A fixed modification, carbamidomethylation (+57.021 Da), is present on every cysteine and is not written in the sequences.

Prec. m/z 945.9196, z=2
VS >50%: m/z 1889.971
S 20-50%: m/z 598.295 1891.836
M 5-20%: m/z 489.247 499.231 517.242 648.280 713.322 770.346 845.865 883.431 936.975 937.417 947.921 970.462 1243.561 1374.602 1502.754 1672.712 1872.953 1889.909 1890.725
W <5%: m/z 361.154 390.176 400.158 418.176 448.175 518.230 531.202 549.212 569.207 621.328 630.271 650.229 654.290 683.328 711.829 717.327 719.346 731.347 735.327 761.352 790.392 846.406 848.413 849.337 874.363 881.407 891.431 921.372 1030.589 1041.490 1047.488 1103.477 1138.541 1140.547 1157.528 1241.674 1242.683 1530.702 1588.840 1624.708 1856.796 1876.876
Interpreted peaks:
361.154 → b(3)
400.158 → b(4)-H2O
418.176 → b(4)
489.247 → a(5)
499.231 → b(5)-H2O
517.242 → b(5)
598.295 → y(4)
630.271 → b(6)-H2O
648.280 → b(6)
713.322 → y(5)
735.327 → b(7)
770.346 → y(6)
845.865 → y(15)++
883.431 → y(7)
921.372 → b(9)
937.417 → precursor-NH3++
970.462 → y(8)
1041.490 → y(9)
1103.477 → b(11)-H2O
1243.561 → y(11)
1374.602 → y(12)
1530.702 → y(14)
1672.712 → y(15)-H2O
Putative IDs: {"TVCGVMSDASLGDPYYR": "near certain, 99%"}
Mods: only the fixed ones; Molecular formula: C80H123N21O28S2; Calculated monoisotopic mass: 1889.8288 Da; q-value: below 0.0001; Measured neutral mass: 1889.825 Da; Residues the ladder does not order: T1-V2, P14-R17

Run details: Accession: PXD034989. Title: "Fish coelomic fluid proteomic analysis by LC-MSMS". The digestion used trypsin. Instrument used: timsTOF Pro.